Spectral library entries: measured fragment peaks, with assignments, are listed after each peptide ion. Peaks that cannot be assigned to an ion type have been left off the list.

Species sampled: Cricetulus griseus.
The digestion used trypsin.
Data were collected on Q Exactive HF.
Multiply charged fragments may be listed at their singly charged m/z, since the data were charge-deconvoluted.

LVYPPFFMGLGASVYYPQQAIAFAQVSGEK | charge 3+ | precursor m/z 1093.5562
147.112(13) "y1"
185.164(18) "a2"
213.159(27) "b2"
216.098(13) "GAS internal"
256.166(9) "AIA internal"
315.168(7) "y3-H2O"
333.176(17) "y3"
342.180(11) "PPF internal"
354.177(43) "PQQ internal"
376.224(7) "b3"
420.208(41) "y4"
425.214(31) "PQQA internal"
489.249(9) "PPFF internal"
519.280(24) "y5"
647.336(11) "y6"
677.308(8) "PPFFMG internal"
718.374(47) "y7"
737.391(17) "y14 2+"
848.408(6) "y8-NH3"
864.453(8) "b7"
865.443(52) "y8"
918.453(26) "y9-H2O"
936.472(100) "y9"
993.519(10) "y18 2+"
995.507(11) "b8"
1049.566(34) "y10"
1120.590(40) "y11"
1231.642(13) "y12-NH3"
1248.635(37) "y12"
1473.758(62) "y14"
Confidence in the match: 0.99

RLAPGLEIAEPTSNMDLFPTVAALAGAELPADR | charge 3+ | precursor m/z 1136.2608
175.119(26) "y1"
181.097(12) "y3 2+"
327.203(29) "AALA internal"
369.212(12) "PTVA internal"
397.206(14) "PGLE internal"
458.235(60) "y4"
571.319(36) "y5"
608.385(17) "b6"
646.249(22) "PTSNMD internal"
700.362(18) "y6"
771.395(17) "y7"
828.420(97) "y8"
832.493(15) "b8-H2O"
833.484(8) "b8-NH3"
899.457(61) "y9"
921.550(24) "b9"
1012.539(33) "y10"
1022.598(13) "a10"
1050.593(100) "b10"
1083.578(31) "y11"
1154.617(44) "y12"
1451.783(95) "y15"
1695.828(20) "b16"
1808.923(12) "b17"
1955.994(36) "b18"
Confidence in the match: 0.99

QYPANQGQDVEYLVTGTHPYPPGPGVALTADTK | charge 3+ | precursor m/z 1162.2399
147.112(3) "y1"
169.097(5) "PA internal"
230.149(3) "y2-H2O"
243.109(3) "NQ internal"
248.161(16) "y2"
264.134(13) "a2"
274.118(4) "b2-H2O"
283.140(17) "PAN internal"
292.128(3) "b2"
363.188(4) "y3"
372.155(5) "b3-NH3"
411.199(9) "PANQ internal"
434.224(5) "y4"
468.218(3) "PANQG internal"
505.278(3) "PPGPGV internal"
535.273(10) "y5"
556.251(2) "b5-H2O"
596.274(5) "PANQGQ internal"
648.361(6) "y6"
685.295(7) "b6-NH3"
719.392(8) "y7"
940.478(4) "y19 2+"
972.531(9) "y10"
984.418(3) "b9-H2O"
990.018(3) "y20 2+"
1029.560(13) "y11"
1119.563(2) "y22-NH3 2+"
1126.613(11) "y12"
1192.627(3) "y23 2+"
1205.649(10) "y13-H2O"
1212.523(4) "b11-H2O"
1223.662(100) "y13"
1386.723(3) "y14"
1392.213(4) "y27 2+"
1447.696(5) "y28-NH3 2+"
1483.776(39) "y15"
1488.669(3) "b13-H2O"
1587.748(4) "b14-H2O"
1602.833(3) "y16-H2O"
1620.813(3) "y16"
1721.853(4) "y17"
1778.889(8) "y18"
1879.949(4) "y19"
2092.104(8) "y21"
2244.038(3) "b20-H2O"
2255.176(9) "y22"
2366.188(4) "y23-H2O"
2483.277(9) "y24"
2598.284(12) "y25"
2708.322(3) "y26-H2O"
2726.353(2) "y26"
3025.462(4) "y29"
3193.557(22) "y31"
Confidence in the match: 0.99